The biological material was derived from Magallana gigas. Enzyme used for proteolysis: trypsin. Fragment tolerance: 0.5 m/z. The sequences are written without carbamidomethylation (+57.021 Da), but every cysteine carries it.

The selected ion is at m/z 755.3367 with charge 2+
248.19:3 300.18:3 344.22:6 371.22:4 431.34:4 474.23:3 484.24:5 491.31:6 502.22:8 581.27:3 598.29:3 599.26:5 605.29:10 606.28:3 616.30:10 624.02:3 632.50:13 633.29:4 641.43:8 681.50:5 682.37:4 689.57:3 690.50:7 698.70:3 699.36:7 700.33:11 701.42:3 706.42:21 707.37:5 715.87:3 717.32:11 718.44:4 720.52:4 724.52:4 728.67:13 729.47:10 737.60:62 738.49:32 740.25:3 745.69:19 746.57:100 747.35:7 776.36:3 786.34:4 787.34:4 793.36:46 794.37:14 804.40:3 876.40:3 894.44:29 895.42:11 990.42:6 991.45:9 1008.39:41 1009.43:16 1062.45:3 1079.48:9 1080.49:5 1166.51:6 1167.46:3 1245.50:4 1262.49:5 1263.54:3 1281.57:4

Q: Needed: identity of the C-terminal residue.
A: Lysine, K.

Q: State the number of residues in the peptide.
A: Residue count: 14.

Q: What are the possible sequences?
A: {"LDDSANTSTNNETK": "99%"}

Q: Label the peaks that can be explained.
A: 248.19 y2 | 491.31 y4 | 605.29 y5 | 706.42 y6 | 793.36 y7 | 894.44 y8 | 1008.39 y9 | 1079.48 y10 | 1166.51 y11 | 1281.57 y12 | 641.43 y12++ | 344.22 b3 | 502.22 b5 | 616.30 b6 | 717.32 b7 | 804.40 b8 | 1262.49 b12 | 876.40 y8-H2O | 990.42 y9-H2O | 1062.45 y10-NH3 | 632.50 y12-H2O++ | 484.24 b5-H2O | 598.29 b6-H2O | 599.26 b6-NH3 | 699.36 b7-H2O | 700.33 b7-NH3 | 786.34 b8-H2O | 1245.50 b12-NH3 | 991.45 y9-NH3 or a10 | 746.57 prec-H2O++ | 606.28 y5 13C | 701.42 b7-NH3 13C | 707.37 y6 13C | 718.44 b7 13C | 794.37 y7 13C | 895.42 y8 13C | 1009.43 y9 13C | 1080.49 y10 13C | 1167.46 y11 13C

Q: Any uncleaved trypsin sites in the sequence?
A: No missed sites.

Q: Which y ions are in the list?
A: y2, y4, y5, y6, y7, y8, y9, y10, y11 and y12.

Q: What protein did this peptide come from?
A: Kinesin-like protein (A0A8W8MIT6), residues 560 to 573 (other genes whose proteins hold it: 1).

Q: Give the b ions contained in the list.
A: b3, b5, b6, b7, b8 and b12.